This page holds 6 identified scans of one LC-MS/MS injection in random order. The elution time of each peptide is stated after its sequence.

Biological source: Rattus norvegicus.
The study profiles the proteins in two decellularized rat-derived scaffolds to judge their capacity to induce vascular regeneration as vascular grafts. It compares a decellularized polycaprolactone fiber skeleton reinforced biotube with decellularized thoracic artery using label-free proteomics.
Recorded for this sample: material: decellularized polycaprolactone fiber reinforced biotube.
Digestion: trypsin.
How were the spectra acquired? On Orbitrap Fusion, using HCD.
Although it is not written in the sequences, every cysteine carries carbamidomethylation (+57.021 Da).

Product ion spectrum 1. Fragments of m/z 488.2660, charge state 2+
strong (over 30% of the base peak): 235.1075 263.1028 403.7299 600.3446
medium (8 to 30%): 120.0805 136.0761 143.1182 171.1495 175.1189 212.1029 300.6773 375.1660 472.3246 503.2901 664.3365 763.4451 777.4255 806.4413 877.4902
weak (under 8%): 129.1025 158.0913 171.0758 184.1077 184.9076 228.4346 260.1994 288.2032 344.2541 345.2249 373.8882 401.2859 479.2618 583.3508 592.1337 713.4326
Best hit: DFLPSQLR
Confidence in the match: 0.98
Explained peaks: 120.08 [immonium F], 158.09 [y1-NH3], 175.12 [y1], 235.11 [a2], 263.10 [b2], 288.20 [y2], 300.68 [y5^2], 479.26 [parent-H2O^2], 503.29 [y4], 600.34 [y5], 713.43 [y6]
Retention time: 52.6 min

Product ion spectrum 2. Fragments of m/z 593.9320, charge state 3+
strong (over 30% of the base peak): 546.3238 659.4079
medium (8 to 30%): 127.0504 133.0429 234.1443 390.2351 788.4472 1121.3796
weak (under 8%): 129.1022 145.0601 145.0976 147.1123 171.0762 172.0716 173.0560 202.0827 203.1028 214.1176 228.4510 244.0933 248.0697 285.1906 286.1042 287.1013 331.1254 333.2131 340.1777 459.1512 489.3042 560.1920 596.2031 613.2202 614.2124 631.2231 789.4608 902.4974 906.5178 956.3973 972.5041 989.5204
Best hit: GDNGDTACSNEIGVGVSK
Confidence in the match: 0.99
Explained peaks: 129.10 [y1-H2O], 133.04 [immonium C(cam)], 145.06 [a2], 147.11 [y1], 172.07 [int(NG)], 173.06 [b2], 202.08 [int(SN)], 214.12 [int(GVG)], 234.14 [y2], 244.09 [int(NE)], 248.07 [int(CS)], 287.10 [b3], 331.13 [int(SNE)], 333.21 [y3], 390.24 [y4], 459.15 [b5], 489.30 [y5], 546.32 [y6], 560.19 [b6], 613.22 [b7-H2O], 614.21 [b7-NH3], 631.22 [b7], 659.41 [y7], 788.45 [y8], 902.50 [y9], 972.50 [y10-NH3], 989.52 [y10], 1121.38 [b11]
Retention time: 21.8 min

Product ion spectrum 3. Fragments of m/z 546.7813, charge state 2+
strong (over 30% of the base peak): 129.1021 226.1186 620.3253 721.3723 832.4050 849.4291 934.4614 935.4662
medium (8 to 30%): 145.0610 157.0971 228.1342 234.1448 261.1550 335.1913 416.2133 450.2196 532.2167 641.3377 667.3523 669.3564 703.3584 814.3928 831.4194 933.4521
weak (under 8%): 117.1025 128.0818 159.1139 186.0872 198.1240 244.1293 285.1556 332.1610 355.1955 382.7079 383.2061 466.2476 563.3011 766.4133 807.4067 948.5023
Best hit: GSVQTGLDTSK
Confidence in the match: 0.99
Explained peaks: 129.10 [y1-H2O], 145.06 [b2], 226.12 [b3-H2O], 228.13 [int(VQ)], 234.14 [y2], 244.13 [b3], 335.19 [y3], 416.21 [y8-H2O^2], 450.22 [y4], 563.30 [y5], 620.33 [y6], 703.36 [y7-H2O], 721.37 [y7], 831.42 [y8-H2O], 832.41 [y8-NH3], 849.43 [y8], 948.50 [y9]
Retention time: 9.5 min

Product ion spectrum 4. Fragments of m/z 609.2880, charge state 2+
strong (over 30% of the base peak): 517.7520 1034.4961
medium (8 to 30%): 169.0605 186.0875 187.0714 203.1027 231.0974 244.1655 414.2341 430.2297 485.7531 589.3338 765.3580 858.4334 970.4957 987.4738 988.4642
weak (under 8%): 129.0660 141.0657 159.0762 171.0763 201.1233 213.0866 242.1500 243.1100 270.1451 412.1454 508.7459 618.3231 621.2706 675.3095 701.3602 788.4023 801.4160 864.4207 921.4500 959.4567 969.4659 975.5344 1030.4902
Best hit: TEEGPDPTFPK
Confidence in the match: 0.99
Explained peaks: 203.10 [a2], 213.09 [b2-H2O], 231.10 [b2], 244.17 [y2], 589.33 [y5], 801.42 [y7], 858.43 [y8], 969.47 [y9-H2O], 987.47 [y9]
Retention time: 24.5 min

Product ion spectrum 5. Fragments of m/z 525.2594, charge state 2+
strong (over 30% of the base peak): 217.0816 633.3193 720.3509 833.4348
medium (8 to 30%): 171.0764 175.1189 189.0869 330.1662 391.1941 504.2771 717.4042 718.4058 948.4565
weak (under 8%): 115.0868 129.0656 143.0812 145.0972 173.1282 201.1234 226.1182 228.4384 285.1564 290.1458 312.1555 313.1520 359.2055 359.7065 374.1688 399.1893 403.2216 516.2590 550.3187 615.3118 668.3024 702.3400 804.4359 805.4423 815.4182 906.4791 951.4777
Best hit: TDLSEITDR
Confidence in the match: 0.99
Explained peaks: 173.13 [int(LS-CO)], 175.12 [y1], 189.09 [a2], 201.12 [int(LS)], 217.08 [b2], 290.15 [y2], 312.16 [b3-H2O], 330.17 [b3], 374.17 [y3-NH3], 391.19 [y3], 399.19 [b4-H2O], 504.28 [y4], 615.31 [y5-H2O], 633.32 [y5], 702.34 [y6-H2O], 720.35 [y6], 815.42 [y7-H2O], 833.43 [y7], 948.46 [y8]
Retention time: 27.9 min

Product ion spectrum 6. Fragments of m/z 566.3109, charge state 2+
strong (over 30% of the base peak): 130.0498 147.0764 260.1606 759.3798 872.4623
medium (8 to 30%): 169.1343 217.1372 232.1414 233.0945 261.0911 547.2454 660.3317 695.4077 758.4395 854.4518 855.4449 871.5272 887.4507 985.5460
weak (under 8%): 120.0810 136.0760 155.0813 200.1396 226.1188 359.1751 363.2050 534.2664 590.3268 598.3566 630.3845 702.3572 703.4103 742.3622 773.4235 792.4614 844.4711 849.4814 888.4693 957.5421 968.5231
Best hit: GPQGPPPAGLLQ
Confidence in the match: 0.99
Explained peaks: 130.05 [y1-NH3], 147.08 [y1], 155.08 [b2], 226.12 [int(PQ)], 260.16 [y2], 363.21 [int(PPPA)], 534.27 [b6], 598.36 [y6], 695.41 [y7], 702.36 [b8], 759.38 [b9], 792.46 [y8], 844.47 [a10], 849.48 [y9], 854.45 [b10-H2O], 872.46 [b10], 968.52 [b11-NH3], 985.55 [b11]
Retention time: 52.2 min